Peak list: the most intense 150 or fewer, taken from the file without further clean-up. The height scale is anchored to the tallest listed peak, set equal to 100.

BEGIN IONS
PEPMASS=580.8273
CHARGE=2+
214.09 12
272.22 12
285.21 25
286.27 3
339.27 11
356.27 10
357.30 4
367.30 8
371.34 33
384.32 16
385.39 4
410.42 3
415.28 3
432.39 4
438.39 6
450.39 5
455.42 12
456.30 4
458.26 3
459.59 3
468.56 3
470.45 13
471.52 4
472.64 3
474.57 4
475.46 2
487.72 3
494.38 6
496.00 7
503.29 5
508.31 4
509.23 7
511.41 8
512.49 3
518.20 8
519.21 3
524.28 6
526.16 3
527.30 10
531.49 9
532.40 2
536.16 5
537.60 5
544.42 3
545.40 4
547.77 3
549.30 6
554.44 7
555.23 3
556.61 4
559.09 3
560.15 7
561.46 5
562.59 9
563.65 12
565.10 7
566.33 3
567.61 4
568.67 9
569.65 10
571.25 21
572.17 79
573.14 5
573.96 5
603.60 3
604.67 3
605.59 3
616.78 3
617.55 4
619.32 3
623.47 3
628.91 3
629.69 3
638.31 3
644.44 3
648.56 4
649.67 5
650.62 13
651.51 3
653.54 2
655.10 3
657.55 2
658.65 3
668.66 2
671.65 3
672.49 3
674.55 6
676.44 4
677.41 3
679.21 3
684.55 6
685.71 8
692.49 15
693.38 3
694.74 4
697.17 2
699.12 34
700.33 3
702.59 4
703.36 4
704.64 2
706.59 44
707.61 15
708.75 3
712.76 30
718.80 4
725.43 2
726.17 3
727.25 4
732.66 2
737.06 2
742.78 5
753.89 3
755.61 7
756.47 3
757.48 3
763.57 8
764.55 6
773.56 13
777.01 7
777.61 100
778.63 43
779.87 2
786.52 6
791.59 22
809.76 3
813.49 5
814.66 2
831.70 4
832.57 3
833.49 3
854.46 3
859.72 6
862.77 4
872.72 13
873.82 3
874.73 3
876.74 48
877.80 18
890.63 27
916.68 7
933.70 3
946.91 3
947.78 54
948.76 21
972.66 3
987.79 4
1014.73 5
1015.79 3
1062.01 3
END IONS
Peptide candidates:
1) VNAVAPWYIK, very strong, 98%
Modifications: none; Theoretical neutral mass: 1159.6390 Da; Mass error: +0.9 ppm; Explained intensity: 41%; Cleavages seen: 6 of 9; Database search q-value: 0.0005; Measured neutral mass: 1159.640 Da; Residues the ladder does not order: P6-I9
Fragment annotation:
214.09  b2
285.21  b3
356.27  a4
367.30  b4-17
384.32  b4
385.39  b4 M+1
455.42  b5
456.30  b5 M+1
531.49  y9^2+
572.17  p-18^2+
706.59  y5
707.61  y5 M+1
777.61  y6
778.63  y6 M+1
876.74  y7
877.80  y7 M+1
947.78  y8
948.76  y8 M+1
1014.73  b9
1015.79  b9 M+1

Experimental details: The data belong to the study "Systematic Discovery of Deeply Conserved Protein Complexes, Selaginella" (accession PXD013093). The sample derives from Selaginella moellendorffii. Recorded for this sample: run type: fraction series; material: green tissue; extract: native protein extract, size exclusion chromatography; fraction: SEC fraction 23. The proteins were cleaved with trypsin. Data acquired on Orbitrap Fusion Lumos. Fragments were measured at unit resolution, so match them within 0.5 m/z.